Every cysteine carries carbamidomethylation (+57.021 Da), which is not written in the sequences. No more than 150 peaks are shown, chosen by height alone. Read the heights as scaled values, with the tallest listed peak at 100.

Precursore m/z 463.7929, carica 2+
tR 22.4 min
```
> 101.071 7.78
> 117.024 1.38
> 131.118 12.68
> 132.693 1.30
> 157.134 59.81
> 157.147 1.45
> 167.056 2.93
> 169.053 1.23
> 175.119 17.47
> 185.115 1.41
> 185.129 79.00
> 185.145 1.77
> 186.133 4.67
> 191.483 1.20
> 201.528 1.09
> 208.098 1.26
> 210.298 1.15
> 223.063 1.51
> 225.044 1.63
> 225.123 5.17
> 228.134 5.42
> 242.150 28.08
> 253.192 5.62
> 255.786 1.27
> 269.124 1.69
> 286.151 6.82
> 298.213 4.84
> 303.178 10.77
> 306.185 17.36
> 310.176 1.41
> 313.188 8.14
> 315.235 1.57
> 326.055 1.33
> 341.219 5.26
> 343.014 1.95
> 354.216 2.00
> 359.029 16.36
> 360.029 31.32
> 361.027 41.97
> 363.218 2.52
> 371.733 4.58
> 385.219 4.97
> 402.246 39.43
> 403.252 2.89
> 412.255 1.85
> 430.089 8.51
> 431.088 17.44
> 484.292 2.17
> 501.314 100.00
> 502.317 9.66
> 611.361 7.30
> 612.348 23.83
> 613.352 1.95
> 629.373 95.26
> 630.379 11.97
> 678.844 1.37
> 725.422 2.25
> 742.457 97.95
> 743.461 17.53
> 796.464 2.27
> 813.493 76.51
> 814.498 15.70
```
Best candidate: IALQVVQR (prob. 0.99)
Formula: C41H75N13O11 | Monoisotopic mass: 925.5709 Da | Precursor mass error: +0.4 ppm | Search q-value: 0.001 | Neutral mass: 925.571 Da | Order taken from the database: none
Ion assignments: 175.119 [y1], 303.178 [y2], 402.246 [y3], 501.314 [y4], 629.373 [y5], 742.457 [y6], 371.733 [y6²⁺], 813.493 [y7], 185.129 [b2], 298.213 [b3], 286.151 [y2-NH3], 385.219 [y3-NH3], 484.292 [y4-NH3], 612.348 [y5-NH3], 363.218 [y6-NH3²⁺], 796.464 [y7-NH3], 157.134 [a2], 228.134 [QV internal], 242.150 [LQ internal], 313.188 [ALQ internal], 341.219 [LQV internal], 412.255 [ALQV internal], 101.071 [Q immonium], 186.133 [b2+i], 403.252 [y3+i], 502.317 [y4+i], 613.352 [y5-NH3+i], 630.379 [y5+i], 743.461 [y6+i], 814.498 [y7+i]

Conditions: The specimen is from Periplaneta americana. Proteolysis was carried out with trypsin. Fragmentation: HCD; instrument: Q Exactive.